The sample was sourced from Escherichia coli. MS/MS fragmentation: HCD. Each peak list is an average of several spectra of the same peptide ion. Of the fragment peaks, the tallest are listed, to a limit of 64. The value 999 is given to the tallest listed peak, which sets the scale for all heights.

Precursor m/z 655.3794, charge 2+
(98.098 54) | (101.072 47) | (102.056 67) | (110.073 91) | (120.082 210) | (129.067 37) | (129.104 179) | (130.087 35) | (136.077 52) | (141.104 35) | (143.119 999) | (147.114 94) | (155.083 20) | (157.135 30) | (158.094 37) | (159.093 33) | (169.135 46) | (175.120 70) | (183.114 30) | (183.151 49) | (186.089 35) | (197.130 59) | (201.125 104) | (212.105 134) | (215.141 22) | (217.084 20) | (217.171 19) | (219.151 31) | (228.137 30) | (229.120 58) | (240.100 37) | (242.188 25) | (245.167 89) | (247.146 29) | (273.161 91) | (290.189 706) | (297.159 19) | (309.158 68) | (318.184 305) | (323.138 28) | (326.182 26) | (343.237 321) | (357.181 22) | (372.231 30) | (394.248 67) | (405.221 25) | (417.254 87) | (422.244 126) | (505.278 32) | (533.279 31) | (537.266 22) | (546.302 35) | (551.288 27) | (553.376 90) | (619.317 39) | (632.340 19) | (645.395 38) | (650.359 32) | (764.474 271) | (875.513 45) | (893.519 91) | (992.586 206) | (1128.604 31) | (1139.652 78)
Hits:
* (cam)-LFVEPNPIPVK	confident, 99%
Mods: carbamidomethylation on the N-terminus | Monoisotopic mass: 1308.7442 Da | Protein's organism: Escherichia coli
Fragment matches:
(98.098 54) unassigned | (101.072 47) unassigned | (102.056 67) immonium E | (110.073 91) unassigned | (120.082 210) immonium F | (129.067 37) unassigned | (129.104 179) y1-H2O | (130.087 35) y1-NH3 | (136.077 52) unassigned | (141.104 35) unassigned | (143.119 999) a1 | (147.114 94) y1 | (155.083 20) unassigned | (157.135 30) unassigned | (158.094 37) unassigned | (159.093 33) unassigned | (169.135 46) PV-CO internal | (175.120 70) unassigned | (183.114 30) unassigned | (183.151 49) unassigned | (186.089 35) unassigned | (197.130 59) PV internal | (201.125 104) VE-CO internal | (212.105 134) PN internal | (215.141 22) unassigned | (217.084 20) unassigned | (217.171 19) unassigned | (219.151 31) FV-CO internal | (228.137 30) unassigned | (229.120 58) VE internal | (240.100 37) unassigned | (242.188 25) unassigned | (245.167 89) unassigned | (247.146 29) FV internal | (273.161 91) unassigned | (290.189 706) a2 | (297.159 19) unassigned | (309.158 68) PNP internal | (318.184 305) b2 | (323.138 28) unassigned | (326.182 26) unassigned | (343.237 321) y3 | (357.181 22) unassigned | (372.231 30) unassigned | (394.248 67) unassigned | (405.221 25) unassigned | (417.254 87) b3 | (422.244 126) PNPI internal | (505.278 32) unassigned | (533.279 31) unassigned | (537.266 22) unassigned | (546.302 35) b4 | (551.288 27) unassigned | (553.376 90) y5 | (619.317 39) unassigned | (632.340 19) unassigned | (645.395 38) unassigned | (650.359 32) unassigned | (764.474 271) y7 | (875.513 45) y8-H2O | (893.519 91) y8 | (992.586 206) y9 | (1128.604 31) unassigned | (1139.652 78) y10